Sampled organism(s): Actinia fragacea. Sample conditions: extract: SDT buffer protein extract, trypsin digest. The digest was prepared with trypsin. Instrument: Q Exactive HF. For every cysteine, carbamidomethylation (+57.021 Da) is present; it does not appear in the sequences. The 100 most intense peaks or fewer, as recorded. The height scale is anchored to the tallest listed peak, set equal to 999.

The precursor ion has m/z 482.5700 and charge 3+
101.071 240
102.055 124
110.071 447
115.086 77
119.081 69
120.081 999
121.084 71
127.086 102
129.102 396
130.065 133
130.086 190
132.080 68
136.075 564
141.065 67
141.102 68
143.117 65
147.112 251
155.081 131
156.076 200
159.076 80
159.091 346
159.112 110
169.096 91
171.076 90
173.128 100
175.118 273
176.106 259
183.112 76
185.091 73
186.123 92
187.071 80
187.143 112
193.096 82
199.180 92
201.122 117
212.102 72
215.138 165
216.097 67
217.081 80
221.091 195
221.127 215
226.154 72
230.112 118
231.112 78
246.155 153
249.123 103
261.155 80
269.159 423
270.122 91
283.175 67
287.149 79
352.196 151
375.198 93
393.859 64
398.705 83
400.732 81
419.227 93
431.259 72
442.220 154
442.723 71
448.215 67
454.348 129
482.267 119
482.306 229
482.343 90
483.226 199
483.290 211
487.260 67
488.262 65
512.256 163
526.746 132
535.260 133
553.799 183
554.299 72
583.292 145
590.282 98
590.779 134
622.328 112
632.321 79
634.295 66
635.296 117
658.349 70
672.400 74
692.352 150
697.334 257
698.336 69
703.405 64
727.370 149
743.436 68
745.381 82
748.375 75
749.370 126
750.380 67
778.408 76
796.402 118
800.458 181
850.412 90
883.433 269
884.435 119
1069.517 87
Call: FTQWSVNAHEAR
Probability correct: 99%
Mods: none | Formula: C64H92N20O19 | Theoretical neutral mass: 1444.6848 Da | Intensity explained: 37% | Backbone bonds with an ion: 10 of 11 | Source protein: Uncharacterized protein LOC116305672 (LOC116305672, A0A6P8IWP5) | Position in protein: 535-546 | Precursor neutral mass: 1444.688 Da
Annotation: 101.071 (imm Q); 102.055 (imm E); 110.071 (imm H); 120.081 (imm F); 121.084 (imm F isotope); 159.091 (imm W); 175.118 (y1); 221.127 (a2); 231.112 (b2-H2O); 246.155 (y2); 249.123 (b2); 375.198 (y3); 398.705 (y7^2); 442.220 (y8^2); 442.723 (y8^2 isotope); 512.256 (y4); 526.746 (y9-NH3^2); 535.260 (y9^2); 583.292 (y5); 590.282 (y10-H2O^2); 590.779 (y10-NH3^2); 697.334 (y6); 698.336 (y6 isotope); 796.402 (y7); 883.433 (y8); 884.435 (y8 isotope); 1069.517 (y9)